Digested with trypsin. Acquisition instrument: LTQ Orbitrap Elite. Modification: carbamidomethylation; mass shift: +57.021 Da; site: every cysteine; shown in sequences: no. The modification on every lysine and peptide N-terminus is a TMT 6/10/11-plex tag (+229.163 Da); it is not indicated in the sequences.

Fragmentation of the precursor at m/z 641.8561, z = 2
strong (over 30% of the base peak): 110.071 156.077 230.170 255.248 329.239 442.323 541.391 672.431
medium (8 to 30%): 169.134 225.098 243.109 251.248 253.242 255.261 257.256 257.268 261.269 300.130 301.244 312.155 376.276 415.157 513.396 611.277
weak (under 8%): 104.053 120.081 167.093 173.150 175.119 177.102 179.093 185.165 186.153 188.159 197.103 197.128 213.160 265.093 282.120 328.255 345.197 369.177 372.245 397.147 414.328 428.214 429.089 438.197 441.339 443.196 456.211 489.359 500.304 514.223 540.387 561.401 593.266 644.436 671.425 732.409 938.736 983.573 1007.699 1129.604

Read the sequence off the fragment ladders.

Precursor m/z 641.8561, charge 2+, neutral mass 1281.698 Da.

Series: y; read from: C-terminus; start: water plus a proton (19.018):
y1 156.077: +137.059 = H
y2 243.109: +87.032 = S
y3 300.130: +57.021 = G
y4 415.157: +115.027 = D
y5 514.223: +99.066 = V
y6 611.277: +97.054 = P
From the final y ion to the full peptide (MH+): 671.43 = a stretch that the mass alone does not identify

b ladder (N-terminus first), start = proton (1.007):
b1 329.239: +328.232 = V with the terminal +229.16
b2 442.323: +113.084 = L/I
b3 541.391: +99.068 = V
b4 672.431: +131.040 = M
b? 983.573: +311.142 = a stretch that the mass alone does not identify
Final b -> MH+ less water: 281.12 = a stretch that the mass alone does not identify

The peptide comes out as VLVMPVDGSH, calculated mass 1281.695 Da. Note that the steps do not separate L from I.

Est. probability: 99%
Peak assignments: 104.053 immonium M, 110.071 immonium H, 156.077 y_1, 169.134 internal-PV-28, 185.165 internal-LV-28, 197.128 internal-PV, 213.160 internal-LV, 225.098 y_2-18, 230.170 tag ion, 243.109 y_2, 282.120 y_3-18, 300.130 y_3, 301.244 a_1, 312.155 internal-PVD, 329.239 b_1, 369.177 internal-PVDG, 397.147 y_4-18, 414.328 a_2, 415.157 y_4, 442.323 b_2, 443.196 internal-MPVD, 456.211 internal-PVDGS, 513.396 a_3, 514.223 y_5, 541.391 b_3, 593.266 y_6-18, 611.277 y_6, 644.436 a_4, 672.431 b_4, 983.573 b_7